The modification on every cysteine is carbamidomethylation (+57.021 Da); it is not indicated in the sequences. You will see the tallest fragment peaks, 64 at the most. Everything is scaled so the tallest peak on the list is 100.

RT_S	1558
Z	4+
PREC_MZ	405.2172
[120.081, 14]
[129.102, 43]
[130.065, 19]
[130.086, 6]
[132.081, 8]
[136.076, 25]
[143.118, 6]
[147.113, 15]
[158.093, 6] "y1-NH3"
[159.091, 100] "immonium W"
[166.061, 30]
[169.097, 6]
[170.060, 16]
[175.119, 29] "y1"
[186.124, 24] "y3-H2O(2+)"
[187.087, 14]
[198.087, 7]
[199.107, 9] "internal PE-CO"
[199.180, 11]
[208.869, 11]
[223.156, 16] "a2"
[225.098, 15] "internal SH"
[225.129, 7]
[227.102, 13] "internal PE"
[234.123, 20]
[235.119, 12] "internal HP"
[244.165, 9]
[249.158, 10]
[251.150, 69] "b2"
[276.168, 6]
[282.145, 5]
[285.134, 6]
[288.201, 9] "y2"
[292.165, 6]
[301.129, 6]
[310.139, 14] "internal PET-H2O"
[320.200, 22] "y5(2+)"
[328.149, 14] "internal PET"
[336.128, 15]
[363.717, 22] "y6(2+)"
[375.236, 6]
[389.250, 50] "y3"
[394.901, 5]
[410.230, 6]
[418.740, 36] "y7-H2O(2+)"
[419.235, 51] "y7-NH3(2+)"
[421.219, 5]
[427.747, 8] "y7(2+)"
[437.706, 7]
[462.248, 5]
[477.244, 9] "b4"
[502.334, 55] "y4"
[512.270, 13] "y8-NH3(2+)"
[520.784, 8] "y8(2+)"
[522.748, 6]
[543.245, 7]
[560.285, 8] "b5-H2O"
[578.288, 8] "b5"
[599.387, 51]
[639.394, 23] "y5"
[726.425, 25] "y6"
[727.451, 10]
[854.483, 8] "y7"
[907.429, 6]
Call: IHPETWQSHITLR
Confidence: very high
Alternatives: -
Modifications: none
Calculated mass: 1616.8423 Da
Precursor mass error: -1.6 ppm
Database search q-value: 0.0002
Measured neutral mass: 1616.840 Da
Residues the ladder does not order: I1-H2, P3-E4

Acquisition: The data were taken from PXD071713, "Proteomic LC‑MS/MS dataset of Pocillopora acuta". Species: Pocillopora acuta. Recorded for this sample: material: whole larvae (pool of 10); time: stage 4 settler. Proteins were cut into peptides with trypsin. MS instrument: Q Exactive HF | fragmentation: HCD.